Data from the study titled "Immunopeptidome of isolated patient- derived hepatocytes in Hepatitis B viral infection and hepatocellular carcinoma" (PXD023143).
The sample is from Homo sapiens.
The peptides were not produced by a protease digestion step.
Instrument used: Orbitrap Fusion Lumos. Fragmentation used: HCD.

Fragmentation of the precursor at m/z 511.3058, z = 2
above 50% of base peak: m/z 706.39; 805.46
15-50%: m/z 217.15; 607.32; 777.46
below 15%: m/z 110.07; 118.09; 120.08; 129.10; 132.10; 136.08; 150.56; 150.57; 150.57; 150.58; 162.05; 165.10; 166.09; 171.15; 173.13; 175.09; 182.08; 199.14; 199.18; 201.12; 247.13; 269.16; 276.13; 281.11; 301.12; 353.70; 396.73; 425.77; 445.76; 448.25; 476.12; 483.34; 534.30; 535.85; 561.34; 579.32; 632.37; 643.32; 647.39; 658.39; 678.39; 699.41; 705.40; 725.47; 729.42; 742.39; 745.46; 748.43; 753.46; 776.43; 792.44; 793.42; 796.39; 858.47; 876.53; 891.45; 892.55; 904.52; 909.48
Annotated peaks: {"118.09": "y1", "136.08": "imm(Y)", "173.13": "internal LS-28", "199.14": "y2-18", "201.12": "internal LS", "217.15": "y2", "353.70": "b6^2", "579.32": "a5", "607.32": "b5", "678.39": "a6", "706.39": "b6", "777.46": "a7", "805.46": "b7", "876.53": "a8", "904.52": "b8"}
Sequence: RLSSYVVVV (95%)
Modifications: none | Formula: C47H80N12O13 | Monoisotopic mass: 1020.5968 Da | Error: +0.3 ppm | Share of listed intensity explained: 71% | Bonds covered: 4 of 8 | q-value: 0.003 | From protein: SH2B adapter protein 3 (SH2B3, Q9UQQ2) | Residues: 457-465 | Precursor neutral mass: 1020.597 Da